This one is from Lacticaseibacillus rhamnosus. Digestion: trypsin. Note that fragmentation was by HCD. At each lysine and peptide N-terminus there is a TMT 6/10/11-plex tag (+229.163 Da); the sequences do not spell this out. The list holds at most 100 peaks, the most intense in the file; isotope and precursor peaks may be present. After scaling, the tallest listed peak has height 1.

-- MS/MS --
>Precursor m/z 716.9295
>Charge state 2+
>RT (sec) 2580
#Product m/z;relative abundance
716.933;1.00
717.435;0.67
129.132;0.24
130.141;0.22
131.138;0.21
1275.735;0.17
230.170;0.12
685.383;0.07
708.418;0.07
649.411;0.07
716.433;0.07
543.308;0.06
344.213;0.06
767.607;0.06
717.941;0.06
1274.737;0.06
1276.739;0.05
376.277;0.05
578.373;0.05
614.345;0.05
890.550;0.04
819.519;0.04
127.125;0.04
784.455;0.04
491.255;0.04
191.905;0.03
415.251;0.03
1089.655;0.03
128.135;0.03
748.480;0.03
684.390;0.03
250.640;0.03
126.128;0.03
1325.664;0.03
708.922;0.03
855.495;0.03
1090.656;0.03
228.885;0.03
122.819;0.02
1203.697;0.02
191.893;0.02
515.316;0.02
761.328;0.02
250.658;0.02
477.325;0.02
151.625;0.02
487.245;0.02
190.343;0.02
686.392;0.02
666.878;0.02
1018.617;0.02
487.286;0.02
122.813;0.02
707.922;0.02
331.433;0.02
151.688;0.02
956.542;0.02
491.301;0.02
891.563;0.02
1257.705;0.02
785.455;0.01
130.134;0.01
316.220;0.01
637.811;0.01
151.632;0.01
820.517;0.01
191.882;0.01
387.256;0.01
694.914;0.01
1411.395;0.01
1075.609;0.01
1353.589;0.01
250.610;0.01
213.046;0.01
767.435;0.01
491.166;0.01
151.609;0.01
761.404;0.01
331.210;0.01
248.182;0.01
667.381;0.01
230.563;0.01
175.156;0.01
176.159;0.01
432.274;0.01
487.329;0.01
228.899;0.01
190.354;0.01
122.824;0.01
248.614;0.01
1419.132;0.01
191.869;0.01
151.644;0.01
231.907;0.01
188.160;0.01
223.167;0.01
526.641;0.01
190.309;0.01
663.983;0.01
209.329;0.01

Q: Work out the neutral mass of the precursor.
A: 1431.844 Da; that is (m/z − 1.00728) times 2.

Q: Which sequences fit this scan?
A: NAQAAVATTK [firm]

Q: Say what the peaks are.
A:
mz,ion
126.128,reporter ion
127.125,reporter ion
128.135,reporter ion
129.132,reporter ion
130.134,reporter ion
130.141,reporter ion
131.138,reporter ion
230.170,cleaved tag
316.220,a1
344.213,b1
376.277,y1
387.256,a2
415.251,b2
477.325,y2
515.316,a3
543.308,b3
578.373,y3
614.345,b4
649.411,y4
685.383,b5
686.392,b5 iso1
707.922,precursor-H2O 2+
708.418,precursor-NH3 2+
708.922,precursor-NH3 2+ iso1
716.933,precursor 2+
717.435,precursor 2+ iso1
717.941,precursor 2+ iso2
748.480,y5
767.435,b6-NH3
784.455,b6
785.455,b6 iso1
819.519,y6
820.517,y6 iso1
855.495,b7
890.550,y7
956.542,b8
1018.617,y8
1089.655,y9
1090.656,y9 iso1

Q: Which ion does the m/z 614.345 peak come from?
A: m/z 614.345 is b4: the first 4 residues (NAQA), charge 1+.